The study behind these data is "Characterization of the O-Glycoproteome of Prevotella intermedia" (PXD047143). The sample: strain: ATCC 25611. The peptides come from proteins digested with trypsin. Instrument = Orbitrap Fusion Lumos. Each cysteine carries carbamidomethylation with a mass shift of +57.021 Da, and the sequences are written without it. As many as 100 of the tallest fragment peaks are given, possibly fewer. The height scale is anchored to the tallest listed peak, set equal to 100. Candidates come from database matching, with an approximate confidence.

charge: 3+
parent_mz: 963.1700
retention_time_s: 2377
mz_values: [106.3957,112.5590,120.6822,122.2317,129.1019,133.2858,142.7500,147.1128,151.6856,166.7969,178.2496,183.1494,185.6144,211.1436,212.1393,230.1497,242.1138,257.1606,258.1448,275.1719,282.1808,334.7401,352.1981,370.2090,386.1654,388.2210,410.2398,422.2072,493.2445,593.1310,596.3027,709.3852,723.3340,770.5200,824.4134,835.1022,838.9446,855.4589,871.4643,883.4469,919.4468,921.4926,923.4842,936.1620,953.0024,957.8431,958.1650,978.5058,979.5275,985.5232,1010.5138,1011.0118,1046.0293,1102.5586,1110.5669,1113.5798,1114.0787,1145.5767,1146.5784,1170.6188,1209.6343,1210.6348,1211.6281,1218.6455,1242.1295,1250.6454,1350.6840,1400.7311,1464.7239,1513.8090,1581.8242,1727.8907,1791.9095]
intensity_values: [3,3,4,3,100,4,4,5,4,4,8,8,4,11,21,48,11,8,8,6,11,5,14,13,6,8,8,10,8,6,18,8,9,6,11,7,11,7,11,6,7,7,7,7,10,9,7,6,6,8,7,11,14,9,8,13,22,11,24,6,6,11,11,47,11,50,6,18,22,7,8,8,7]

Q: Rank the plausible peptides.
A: {"GTTKPIAQADIDVLGGQFRPVTEAM[Oxidation]QK": "firm"}

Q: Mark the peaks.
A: [(129.10, "y1-H2O+"), (147.11, "y1+"), (242.11, "b3-H2O+"), (257.16, "y2-H2O+"), (258.14, "y2-NH3+"), (275.17, "y2+"), (282.18, "int. PIA"), (370.21, "b4-H2O+"), (386.17, "int. AQAD"), (388.22, "b4+"), (410.24, "int. PIAQ"), (422.21, "y3+"), (493.24, "y4+"), (596.30, "int. PIAQAD"), (723.33, "y6+"), (838.94, "y15++"), (855.46, "y8-CH4SO+"), (953.00, "y17++"), (1010.51, "y18++"), (1011.01, "y18++ isotope"), (1046.03, "y19++"), (1113.58, "y21-CH4SO++"), (1114.08, "y21-CH4SO++ isotope"), (1145.58, "y21++"), (1211.63, "b12+"), (1218.65, "y23-CH4SO++"), (1242.13, "y23-NH3++"), (1250.65, "y23++"), (1350.68, "y11+"), (1400.73, "y13-CH4SO+"), (1464.72, "y13+"), (1513.81, "y14-CH4SO+"), (1791.91, "y16+")]